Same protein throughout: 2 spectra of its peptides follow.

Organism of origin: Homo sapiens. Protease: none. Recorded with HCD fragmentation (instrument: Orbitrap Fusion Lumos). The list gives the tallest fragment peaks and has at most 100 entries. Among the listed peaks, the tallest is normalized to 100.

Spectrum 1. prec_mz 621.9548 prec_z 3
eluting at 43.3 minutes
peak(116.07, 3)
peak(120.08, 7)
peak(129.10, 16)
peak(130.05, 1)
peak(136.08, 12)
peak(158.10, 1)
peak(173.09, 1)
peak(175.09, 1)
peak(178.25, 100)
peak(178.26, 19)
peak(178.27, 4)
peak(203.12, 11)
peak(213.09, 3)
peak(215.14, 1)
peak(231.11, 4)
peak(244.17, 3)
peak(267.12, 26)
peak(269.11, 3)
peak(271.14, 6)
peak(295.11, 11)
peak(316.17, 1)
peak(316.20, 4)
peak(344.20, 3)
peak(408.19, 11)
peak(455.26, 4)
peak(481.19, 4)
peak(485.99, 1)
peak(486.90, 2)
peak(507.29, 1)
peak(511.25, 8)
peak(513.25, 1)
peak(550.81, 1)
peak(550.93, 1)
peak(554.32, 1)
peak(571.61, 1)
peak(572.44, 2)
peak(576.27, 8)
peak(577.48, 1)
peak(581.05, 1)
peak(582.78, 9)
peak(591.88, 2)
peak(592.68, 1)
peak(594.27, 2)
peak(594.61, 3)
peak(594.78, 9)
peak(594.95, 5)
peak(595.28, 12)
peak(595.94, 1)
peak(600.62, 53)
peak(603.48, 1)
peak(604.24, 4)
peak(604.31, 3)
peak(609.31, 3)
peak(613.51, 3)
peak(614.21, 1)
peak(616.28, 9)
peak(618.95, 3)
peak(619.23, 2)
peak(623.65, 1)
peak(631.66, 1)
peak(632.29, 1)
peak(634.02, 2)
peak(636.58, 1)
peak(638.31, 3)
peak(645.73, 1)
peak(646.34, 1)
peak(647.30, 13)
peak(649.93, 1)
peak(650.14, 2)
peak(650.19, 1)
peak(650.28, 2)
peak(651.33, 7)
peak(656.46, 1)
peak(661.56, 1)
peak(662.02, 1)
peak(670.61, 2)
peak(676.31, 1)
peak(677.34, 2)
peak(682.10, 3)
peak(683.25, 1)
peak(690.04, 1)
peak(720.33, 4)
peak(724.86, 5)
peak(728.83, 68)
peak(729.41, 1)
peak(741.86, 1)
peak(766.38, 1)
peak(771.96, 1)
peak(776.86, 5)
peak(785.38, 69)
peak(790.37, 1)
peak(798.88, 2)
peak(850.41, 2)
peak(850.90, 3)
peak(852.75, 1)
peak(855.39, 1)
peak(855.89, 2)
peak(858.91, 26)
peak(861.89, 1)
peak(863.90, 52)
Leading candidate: M(ox)FLYEYARRHPDYS [very strong, 99%]
Peak assignments:
mz,ion
120.08,immonium F
136.08,immonium Y
231.11,b2-64
267.12,a2
269.11,y2
295.11,b2
344.20,b3-64
408.19,b3
481.19,y4
582.78,y9^2+
600.62,precursor-64^3+
616.28,precursor-17^3+
647.30,y10^2+
720.33,y11-17^2+
728.83,y11^2+
776.86,y12-17^2+
785.38,y12^2+
858.91,y13^2+

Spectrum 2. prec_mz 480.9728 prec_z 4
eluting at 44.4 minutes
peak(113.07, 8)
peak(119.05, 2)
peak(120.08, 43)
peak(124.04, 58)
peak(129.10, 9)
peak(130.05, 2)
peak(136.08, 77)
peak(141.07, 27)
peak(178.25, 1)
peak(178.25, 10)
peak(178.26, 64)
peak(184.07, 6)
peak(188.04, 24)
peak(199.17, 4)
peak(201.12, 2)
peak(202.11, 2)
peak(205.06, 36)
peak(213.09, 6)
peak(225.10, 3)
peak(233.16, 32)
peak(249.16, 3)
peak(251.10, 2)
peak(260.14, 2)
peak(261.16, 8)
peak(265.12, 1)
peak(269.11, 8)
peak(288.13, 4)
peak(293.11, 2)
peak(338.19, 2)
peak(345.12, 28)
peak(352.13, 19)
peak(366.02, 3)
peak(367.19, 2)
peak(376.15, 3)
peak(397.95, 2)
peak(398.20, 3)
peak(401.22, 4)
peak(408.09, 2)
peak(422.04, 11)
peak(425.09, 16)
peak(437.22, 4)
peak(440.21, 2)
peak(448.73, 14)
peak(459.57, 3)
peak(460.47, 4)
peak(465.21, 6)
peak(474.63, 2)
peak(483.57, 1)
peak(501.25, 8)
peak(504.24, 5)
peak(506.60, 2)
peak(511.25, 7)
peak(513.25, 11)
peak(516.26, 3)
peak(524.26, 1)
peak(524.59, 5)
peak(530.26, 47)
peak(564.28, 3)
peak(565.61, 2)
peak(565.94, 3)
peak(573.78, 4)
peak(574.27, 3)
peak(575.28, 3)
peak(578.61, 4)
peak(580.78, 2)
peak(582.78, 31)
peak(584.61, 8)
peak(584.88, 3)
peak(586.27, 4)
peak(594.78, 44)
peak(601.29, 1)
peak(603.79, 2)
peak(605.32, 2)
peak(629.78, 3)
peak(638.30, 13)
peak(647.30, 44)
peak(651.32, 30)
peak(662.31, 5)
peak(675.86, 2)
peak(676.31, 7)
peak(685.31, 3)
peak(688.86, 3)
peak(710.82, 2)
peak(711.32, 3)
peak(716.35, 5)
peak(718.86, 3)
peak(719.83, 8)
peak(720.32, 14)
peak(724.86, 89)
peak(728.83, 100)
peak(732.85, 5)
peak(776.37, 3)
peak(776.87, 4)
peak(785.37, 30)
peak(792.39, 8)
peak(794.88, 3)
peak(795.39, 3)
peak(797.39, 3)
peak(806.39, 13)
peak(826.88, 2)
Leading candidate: GM(ox)FLYEYARRHPDYS [very strong, 99%]
Peak assignments:
mz,ion
120.08,immonium F
136.08,immonium Y
141.07,b2-64
205.06,b2
251.10,y2-18
269.11,y2
288.13,b3-64
352.13,b3
376.15,internal PDY
401.22,b4-64
437.22,a4
465.21,b4
501.25,y8^2+
513.25,b12^3+
564.28,b5-64
573.78,y9-18^2+
574.27,b9^2+
582.78,y9^2+
638.30,y10-18^2+
647.30,y10^2+
719.83,y11-18^2+
720.32,y11-17^2+
728.83,y11^2+
776.37,y12-18^2+
776.87,y12-18^2+ 13C
785.37,y12^2+
826.88,b13^2+

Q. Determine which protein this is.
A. Albumin (ALB, P02768).

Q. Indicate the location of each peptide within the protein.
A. GMFLYEYARRHPDYS (352-366), MFLYEYARRHPDYS (353-366).

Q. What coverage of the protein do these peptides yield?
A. 2% coverage, from 15 of 609 residues.